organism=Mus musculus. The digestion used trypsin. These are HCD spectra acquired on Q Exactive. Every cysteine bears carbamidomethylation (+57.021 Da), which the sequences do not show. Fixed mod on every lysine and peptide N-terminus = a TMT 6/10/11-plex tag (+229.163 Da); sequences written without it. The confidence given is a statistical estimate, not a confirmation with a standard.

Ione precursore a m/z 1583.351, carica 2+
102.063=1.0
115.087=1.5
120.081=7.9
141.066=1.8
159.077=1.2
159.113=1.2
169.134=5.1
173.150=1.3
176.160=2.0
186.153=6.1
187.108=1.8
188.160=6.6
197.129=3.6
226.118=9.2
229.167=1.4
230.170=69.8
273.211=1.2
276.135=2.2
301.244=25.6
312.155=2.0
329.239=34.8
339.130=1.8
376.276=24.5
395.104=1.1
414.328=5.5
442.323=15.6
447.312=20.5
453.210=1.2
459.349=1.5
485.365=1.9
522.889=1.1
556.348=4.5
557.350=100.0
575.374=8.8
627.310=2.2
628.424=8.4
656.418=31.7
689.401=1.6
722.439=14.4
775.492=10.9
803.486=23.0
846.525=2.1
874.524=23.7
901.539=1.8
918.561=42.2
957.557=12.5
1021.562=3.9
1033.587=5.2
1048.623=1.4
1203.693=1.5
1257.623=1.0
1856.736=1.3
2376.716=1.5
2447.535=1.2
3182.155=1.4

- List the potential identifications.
  VIDVFAM(+15.99)PQSGTGVSVEAVDPVFQAK (prob. 99%)

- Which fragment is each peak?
  120.08: F immonium, 141.07: internal GT-H2O, 159.08: internal GT, 159.11: internal VS-CO, 169.13: internal PV-CO, 187.11: internal VS, 197.13: internal PV, 226.12: internal PQ, 230.17: whole tag, 276.14: internal FQ, 301.24: a1, 312.16: internal VDP, 329.24: b1, 376.28: y1, 414.33: a2, 442.32: b2, 447.31: y2, 557.35: b3, 575.37: y3, 628.42: a4, 656.42: b4, 722.44: y4, 775.49: a5, 803.49: b5, 846.53: a6, 874.52: b6, 901.54: y6-NH3, 918.56: y6, 957.56: b7-CH4SO, 1021.56: b7, 1033.59: y7, 1203.69: y9

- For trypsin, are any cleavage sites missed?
  None were missed.

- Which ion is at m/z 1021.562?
  The peak at m/z 1021.562 belongs to b7, i.e. the first 7 residues (VIDVFAM), charge 1+.